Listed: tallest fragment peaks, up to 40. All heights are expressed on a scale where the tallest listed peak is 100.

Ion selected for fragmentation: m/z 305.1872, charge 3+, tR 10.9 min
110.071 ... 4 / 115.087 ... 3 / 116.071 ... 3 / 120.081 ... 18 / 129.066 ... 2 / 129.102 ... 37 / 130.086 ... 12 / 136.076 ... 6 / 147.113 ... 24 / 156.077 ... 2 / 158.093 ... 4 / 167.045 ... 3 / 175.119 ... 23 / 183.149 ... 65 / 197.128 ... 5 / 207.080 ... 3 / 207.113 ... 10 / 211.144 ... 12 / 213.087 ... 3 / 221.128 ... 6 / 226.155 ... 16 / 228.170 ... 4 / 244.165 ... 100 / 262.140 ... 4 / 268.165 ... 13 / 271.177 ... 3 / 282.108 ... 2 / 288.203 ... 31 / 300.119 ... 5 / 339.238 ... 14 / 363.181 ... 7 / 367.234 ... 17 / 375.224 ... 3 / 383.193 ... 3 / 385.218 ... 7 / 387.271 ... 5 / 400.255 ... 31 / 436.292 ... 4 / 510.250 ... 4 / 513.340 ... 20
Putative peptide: KVPDSVIR
Confidence: secure
Other contenders: -
Calculated mass: 912.5393 Da | Error: +0.6 ppm | Matched intensity: 16% | Stretches of unproven order: K1-V2, P3-S5
Identified fragments: 175.119 is y1 +R | 288.203 is y2 +I | 387.271 is y3 +V | 228.170 is b2 +KV | 158.093 is y1-NH3 | 271.177 is y2-NH3 | 211.144 is b2-NH3 | 510.250 is b5-NH3

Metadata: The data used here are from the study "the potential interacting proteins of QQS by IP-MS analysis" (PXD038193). Species of origin: Arabidopsis thaliana. Recorded for this sample: material: anthers; time: flower stage 12-15; genotype: wild type; extract: anti-FLAG immunoprecipitation. Proteolysis was carried out with trypsin. Tandem mass spectra were obtained on LTQ by means of HCD fragmentation.